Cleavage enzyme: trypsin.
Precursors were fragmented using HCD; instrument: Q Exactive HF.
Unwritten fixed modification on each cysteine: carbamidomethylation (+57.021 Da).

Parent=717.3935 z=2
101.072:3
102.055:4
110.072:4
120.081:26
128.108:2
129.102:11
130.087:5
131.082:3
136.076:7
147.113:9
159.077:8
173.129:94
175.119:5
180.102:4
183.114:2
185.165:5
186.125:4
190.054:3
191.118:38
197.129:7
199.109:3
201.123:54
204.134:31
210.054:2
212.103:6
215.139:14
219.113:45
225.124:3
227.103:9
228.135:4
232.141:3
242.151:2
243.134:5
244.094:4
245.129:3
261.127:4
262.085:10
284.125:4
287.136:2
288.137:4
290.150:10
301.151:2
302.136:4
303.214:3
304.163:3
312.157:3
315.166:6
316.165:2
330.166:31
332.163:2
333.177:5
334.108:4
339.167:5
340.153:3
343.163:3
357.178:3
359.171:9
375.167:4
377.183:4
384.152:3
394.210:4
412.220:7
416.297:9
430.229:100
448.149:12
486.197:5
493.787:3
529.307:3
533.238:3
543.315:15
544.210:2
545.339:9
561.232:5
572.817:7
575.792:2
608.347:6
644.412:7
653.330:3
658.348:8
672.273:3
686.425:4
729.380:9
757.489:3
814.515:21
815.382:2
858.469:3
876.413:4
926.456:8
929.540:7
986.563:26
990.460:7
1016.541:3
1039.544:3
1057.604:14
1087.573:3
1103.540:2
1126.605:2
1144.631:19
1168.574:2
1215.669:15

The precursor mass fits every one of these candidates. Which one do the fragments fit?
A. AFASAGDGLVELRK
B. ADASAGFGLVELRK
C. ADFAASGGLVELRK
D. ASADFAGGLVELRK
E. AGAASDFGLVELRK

Best fit: A
b and y ions matched in the spectrum: 18 for A, 7 for B, 7 for C, 8 for D and 7 for E.

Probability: 0.99
Interpreted peaks: 102.055: immonium E | 120.081: immonium F | 129.102: y1-H2O+ | 130.087: y1-NH3+ | 147.113: y1+ | 191.118: a2+ | 219.113: b2+ | 244.094: int AGD | 287.136: int ASAG | 290.150: b3+ | 303.214: y2+ | 343.163: int GDGL | 359.171: b4-H2O+ | 377.183: b4+ | 416.297: y3+ | 493.787: y9++ | 529.307: y10++ | 545.339: y4+ | 572.817: y11++ | 644.412: y5+ | 757.489: y6+ | 814.515: y7+ | 929.540: y8+ | 986.563: y9+ | 1057.604: y10+ | 1144.631: y11+ | 1215.669: y12+